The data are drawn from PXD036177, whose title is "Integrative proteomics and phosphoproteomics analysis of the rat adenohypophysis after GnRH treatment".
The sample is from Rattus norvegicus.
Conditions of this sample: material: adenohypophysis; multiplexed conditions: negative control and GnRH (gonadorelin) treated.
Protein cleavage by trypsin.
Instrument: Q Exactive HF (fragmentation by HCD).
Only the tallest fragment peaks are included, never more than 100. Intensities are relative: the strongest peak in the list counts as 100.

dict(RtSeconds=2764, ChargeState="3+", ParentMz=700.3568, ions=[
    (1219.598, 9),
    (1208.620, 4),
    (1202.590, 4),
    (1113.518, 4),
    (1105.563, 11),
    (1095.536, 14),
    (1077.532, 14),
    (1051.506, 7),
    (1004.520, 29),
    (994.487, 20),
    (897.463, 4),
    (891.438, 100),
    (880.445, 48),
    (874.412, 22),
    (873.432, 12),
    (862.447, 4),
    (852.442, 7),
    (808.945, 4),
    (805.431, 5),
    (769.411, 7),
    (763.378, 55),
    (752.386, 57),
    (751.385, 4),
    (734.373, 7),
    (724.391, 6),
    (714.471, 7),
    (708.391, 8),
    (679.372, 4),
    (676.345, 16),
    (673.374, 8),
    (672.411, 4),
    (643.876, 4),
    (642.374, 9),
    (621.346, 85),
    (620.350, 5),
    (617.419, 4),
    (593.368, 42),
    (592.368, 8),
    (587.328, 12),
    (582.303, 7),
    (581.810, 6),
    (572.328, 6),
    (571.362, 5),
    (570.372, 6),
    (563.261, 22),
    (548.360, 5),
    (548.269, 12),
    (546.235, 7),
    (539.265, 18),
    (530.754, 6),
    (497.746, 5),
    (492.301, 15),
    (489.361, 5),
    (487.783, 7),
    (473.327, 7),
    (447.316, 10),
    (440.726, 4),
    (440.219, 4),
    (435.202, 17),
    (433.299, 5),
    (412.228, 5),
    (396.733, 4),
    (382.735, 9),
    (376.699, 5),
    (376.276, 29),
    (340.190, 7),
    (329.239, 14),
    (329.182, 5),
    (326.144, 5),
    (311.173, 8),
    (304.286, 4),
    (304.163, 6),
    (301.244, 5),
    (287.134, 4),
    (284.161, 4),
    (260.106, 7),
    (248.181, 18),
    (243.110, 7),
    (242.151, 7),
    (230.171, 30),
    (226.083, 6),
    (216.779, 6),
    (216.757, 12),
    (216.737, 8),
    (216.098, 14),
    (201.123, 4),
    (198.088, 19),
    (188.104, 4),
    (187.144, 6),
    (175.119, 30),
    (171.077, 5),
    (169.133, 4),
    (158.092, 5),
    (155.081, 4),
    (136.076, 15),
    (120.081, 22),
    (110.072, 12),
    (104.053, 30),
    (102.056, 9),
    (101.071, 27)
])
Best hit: (+229.16)-VYEMQNTIQSLQMER, 0.99
Modifications: a TMT 6/10/11-plex tag on the N-terminus | Theoretical neutral mass: 2098.0390 Da | Mass error: +4.6 ppm | Bond coverage: 14 of 14 | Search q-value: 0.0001
Explained peaks: 101.071 imm Q; 102.056 imm E; 104.053 imm M; 136.076 imm Y; 158.092 y1-NH3+; 175.119 y1+; 188.104 NT-CO internal; 198.088 NT-H2O internal; 201.123 SL internal; 216.098 NT internal; 230.171 whole tag; 242.151 IQ internal; 243.110 QN internal; 260.106 MQ internal; 287.134 y2-NH3+; 301.244 a1+; 304.163 y2+; 311.173 NTI-H2O internal; 329.182 NTI internal; 329.239 b1+; 435.202 y3+; 492.301 b2+; 546.235 y4-NH3+; 563.261 y4+; 621.346 b3+; 676.345 y5+; 724.391 a4+; 734.373 b4-H2O+; 752.386 b4+; 763.378 y6+; 873.432 y7-H2O+; 874.412 y7-NH3+; 880.445 b5+; 891.438 y7+; 994.487 b6+; 1004.520 y8+; 1077.532 b7-H2O+; 1095.536 b7+; 1105.563 y9+; 1202.590 y10-NH3+; 1208.620 b8+